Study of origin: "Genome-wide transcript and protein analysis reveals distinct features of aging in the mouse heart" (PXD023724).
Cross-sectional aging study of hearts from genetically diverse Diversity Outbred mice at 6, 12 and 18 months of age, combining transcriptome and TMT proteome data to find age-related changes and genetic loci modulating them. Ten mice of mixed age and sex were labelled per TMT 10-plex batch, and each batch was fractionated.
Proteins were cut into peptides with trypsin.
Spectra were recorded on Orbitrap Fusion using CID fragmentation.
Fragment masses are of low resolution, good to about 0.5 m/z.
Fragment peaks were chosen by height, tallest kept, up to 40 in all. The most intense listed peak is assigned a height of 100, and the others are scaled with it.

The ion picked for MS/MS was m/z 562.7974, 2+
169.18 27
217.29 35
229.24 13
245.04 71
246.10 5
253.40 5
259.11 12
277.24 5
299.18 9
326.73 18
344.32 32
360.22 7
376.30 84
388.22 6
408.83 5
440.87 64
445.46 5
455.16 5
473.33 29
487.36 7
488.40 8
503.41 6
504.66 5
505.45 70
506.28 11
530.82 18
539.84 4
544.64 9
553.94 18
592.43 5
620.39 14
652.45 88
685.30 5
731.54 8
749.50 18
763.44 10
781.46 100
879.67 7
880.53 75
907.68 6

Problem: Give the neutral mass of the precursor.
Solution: A neutral mass of 1123.580 Da follows from (m/z − 1.00728) × 2.

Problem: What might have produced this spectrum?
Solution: {"LMVEM[+15.9949]EK[+229.1629]": "99%"}

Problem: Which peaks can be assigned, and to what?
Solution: 217.29 [a(2)], 245.04 [b(2)], 344.32 [b(3)], 376.30 [y(1)], 440.87 [y(5)^2], 473.33 [b(4)], 487.36 [y(2)-H2O], 488.40 [y(2)-NH3], 505.45 [y(2)], 506.28 [y(2) isotope], 553.94 [p-H2O^2], 592.43 [a(5)], 620.39 [b(5)], 652.45 [y(3)], 731.54 [b(6)-H2O], 749.50 [b(6)], 763.44 [y(4)-H2O], 781.46 [y(4)], 880.53 [y(5)]

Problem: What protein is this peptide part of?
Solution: Creatine kinase M-type (Ckm, P07310), residues 359 to 365.

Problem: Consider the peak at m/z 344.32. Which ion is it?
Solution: Assignment for m/z 344.32: b(3), i.e. the first 3 residues (LMV), charge 1+.